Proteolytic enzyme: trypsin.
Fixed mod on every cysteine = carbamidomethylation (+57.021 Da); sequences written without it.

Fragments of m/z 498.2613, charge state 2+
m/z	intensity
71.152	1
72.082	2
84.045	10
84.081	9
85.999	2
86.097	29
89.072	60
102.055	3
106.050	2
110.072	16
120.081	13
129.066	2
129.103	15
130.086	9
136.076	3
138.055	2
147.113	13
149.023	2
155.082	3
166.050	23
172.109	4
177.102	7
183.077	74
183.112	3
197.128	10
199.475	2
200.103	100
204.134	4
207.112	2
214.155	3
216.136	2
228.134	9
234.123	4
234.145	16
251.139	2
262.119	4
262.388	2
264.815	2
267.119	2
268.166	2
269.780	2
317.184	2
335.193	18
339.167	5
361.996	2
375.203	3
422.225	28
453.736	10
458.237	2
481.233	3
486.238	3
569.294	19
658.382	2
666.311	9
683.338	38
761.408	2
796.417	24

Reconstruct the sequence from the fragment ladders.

Precursor neutral mass is 994.508 Da (m/z 498.2613, charge state 2+).

y ions: C-terminus first, starting mass water plus a proton (19.018):
y1 147.113: +128.095 = K
y2 234.145: +87.032 = S
y3 335.193: +101.048 = T
y4 422.225: +87.032 = S
y5 569.294: +147.069 = F
y6 683.338: +114.044 = N
y7 796.417: +113.079 = L/I
Remaining mass between the last y ion and MH+: 199.10 = a gap that fits A + Q (order open)

The steps fix {199.10}LNFSTSK, where a mass stands for residues that they leave open. I and L are not distinguished.

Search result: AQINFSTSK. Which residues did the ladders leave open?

AQ weighs 199.096, for the gap of 199.10.
Its calculated mass is 994.508 Da, and the precursor gives 994.508.

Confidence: 0.99
Fragment annotation:
147.11 → y1
234.15 → y2
335.19 → y3
422.23 → y4
569.29 → y5
683.34 → y6
796.42 → y7
200.10 → b2
129.10 → y1-18
130.09 → y1-17
216.14 → y2-18
317.18 → y3-18
666.31 → y6-17
453.74 → y8-18(2+)
183.08 → b2-17
172.11 → a2
228.13 → int(IN)
234.12 → int(NF-28)
262.12 → int(NF)
375.20 → int(INF)
84.05 → immonium Q-17
84.08 → immonium K-17
86.10 → immonium L/I
120.08 → immonium F